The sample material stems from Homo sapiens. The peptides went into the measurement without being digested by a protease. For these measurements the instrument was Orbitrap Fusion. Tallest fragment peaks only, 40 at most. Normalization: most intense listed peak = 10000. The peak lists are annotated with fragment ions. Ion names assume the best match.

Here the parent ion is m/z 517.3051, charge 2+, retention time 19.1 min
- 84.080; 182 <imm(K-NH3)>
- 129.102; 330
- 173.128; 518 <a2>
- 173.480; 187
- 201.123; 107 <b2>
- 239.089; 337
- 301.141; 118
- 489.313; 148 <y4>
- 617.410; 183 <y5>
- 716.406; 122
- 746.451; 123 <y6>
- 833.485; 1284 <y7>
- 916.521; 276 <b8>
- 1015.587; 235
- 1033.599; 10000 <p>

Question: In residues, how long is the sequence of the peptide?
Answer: Length: 9 residues.

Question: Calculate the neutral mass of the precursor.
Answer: First m/z − 1.00728, then × 2: 1032.596 Da.

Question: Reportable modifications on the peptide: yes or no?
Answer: Modifications to report: none.

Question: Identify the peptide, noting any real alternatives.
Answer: SLSEKSRKV
Conf.: high

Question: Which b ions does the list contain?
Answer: b2 and b8.

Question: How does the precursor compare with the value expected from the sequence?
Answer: Taking 517.3037 as the calculated m/z, the error equals +2.8 ppm.

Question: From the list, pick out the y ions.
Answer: y4, y5, y6 and y7.

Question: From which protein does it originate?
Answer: Zinc finger C3HC-type protein 1 (ZC3HC1, Q86WB0), residues 481 to 489.